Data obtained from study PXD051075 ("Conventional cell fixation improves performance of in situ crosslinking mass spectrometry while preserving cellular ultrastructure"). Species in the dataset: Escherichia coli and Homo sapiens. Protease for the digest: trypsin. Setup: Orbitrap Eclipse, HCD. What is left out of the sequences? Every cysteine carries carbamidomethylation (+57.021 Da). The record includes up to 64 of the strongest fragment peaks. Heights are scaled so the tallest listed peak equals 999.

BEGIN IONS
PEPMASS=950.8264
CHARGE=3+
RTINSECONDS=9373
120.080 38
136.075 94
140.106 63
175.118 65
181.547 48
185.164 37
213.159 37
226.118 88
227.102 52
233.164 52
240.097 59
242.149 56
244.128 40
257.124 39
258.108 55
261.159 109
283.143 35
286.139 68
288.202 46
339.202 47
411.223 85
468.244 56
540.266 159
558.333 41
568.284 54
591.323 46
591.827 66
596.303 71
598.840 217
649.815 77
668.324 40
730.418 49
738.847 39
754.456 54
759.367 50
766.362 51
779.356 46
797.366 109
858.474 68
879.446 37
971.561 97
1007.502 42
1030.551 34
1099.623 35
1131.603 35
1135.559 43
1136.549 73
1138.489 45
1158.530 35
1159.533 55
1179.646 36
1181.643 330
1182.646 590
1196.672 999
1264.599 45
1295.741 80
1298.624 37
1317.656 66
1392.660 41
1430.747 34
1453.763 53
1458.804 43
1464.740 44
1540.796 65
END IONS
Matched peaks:
- y1, 175.118
- y2, 288.202
- y6, 730.418
- y7, 858.474
- y8, 971.561
- y9, 1099.623
- y10, 1196.672
- y10++, 598.840
- y11, 1295.741
- y12, 1458.804
- b2, 258.108
- b5, 668.324
- b6, 797.366
- b9, 1136.549
- b10, 1264.599
- b11, 1392.660
- y10-NH3, 1179.646
- b2-H2O, 240.097
- b6-H2O, 779.356
- int(QP), 226.118
- int(PE), 227.102
- int(LQ), 242.149
- int(QQ), 257.124
- int(PQL), 339.202
- int(PEK[Propionyl]), 411.223
- int(PELQ), 468.244
- int(PEK[Propionyl]E), 540.266
- int(PELQQ), 596.303
- int(PELQQY), 759.367
- int(PEK[Propionyl]EPE), 766.362
- immonium Y, 136.075
Candidates, best first:
  EQPEK[Propionyl]EPELQQYVPQLQNNTILR	very likely, 85%
  anything else	long shot, 15%
Modified residues: propionylation on K5 | Monoisotopic mass: 2849.4559 Da | Precursor error: +0.5 ppm | Matched intensity: 55% | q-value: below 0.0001 | Organism: Homo sapiens | Residues the ladder does not order: E1-Q2, P3-K5, P7-L9, N18-I21